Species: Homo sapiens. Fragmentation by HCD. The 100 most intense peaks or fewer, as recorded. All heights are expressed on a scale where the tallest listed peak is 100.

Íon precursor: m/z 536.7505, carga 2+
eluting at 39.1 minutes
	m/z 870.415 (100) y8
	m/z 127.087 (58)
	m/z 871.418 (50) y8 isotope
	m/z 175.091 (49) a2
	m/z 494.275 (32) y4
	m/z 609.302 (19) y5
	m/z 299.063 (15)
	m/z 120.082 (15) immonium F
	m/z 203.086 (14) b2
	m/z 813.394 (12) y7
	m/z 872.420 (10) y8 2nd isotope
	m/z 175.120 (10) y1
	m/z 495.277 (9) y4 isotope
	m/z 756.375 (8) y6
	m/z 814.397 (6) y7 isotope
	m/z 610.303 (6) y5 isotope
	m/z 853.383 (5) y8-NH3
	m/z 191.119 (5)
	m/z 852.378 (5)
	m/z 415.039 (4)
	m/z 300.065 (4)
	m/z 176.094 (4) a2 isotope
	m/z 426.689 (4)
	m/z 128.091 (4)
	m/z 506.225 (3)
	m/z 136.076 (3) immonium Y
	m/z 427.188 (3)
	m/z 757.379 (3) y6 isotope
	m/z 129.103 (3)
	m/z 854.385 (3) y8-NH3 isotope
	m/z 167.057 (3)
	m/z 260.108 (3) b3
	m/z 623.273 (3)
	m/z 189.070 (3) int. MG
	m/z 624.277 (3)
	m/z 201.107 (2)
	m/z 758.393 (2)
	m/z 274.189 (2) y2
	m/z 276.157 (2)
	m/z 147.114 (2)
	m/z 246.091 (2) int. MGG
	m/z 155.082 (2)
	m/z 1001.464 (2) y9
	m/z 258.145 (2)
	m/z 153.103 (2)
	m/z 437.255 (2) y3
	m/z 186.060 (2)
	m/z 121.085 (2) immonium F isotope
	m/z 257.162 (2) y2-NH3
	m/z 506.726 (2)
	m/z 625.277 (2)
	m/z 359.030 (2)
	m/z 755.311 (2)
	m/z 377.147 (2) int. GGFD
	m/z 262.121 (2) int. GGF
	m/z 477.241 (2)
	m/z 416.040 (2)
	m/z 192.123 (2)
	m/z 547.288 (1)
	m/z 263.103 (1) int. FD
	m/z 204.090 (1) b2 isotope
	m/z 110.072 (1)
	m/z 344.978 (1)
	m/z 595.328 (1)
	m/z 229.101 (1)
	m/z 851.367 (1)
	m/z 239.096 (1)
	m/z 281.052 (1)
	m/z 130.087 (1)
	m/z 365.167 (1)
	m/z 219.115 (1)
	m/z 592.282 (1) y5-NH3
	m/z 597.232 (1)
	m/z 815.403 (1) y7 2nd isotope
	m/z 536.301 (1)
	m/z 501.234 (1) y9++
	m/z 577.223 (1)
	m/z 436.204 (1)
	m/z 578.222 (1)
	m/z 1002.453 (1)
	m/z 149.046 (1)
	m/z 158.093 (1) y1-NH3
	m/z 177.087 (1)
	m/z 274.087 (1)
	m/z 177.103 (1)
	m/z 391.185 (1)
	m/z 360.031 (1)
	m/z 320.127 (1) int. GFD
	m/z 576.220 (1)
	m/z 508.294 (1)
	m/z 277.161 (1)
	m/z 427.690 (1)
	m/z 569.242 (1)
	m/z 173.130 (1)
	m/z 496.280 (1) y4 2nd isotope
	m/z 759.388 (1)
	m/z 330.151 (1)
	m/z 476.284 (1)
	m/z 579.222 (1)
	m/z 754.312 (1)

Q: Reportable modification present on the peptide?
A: No, none to report.

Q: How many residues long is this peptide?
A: Number of residues: 10.

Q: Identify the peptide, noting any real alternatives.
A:
1. AMGGFDGYVR (almost certain, 99%)

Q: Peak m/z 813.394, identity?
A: m/z 813.394 corresponds to y7, i.e. the last 7 residues (GFDGYVR), charge 1+.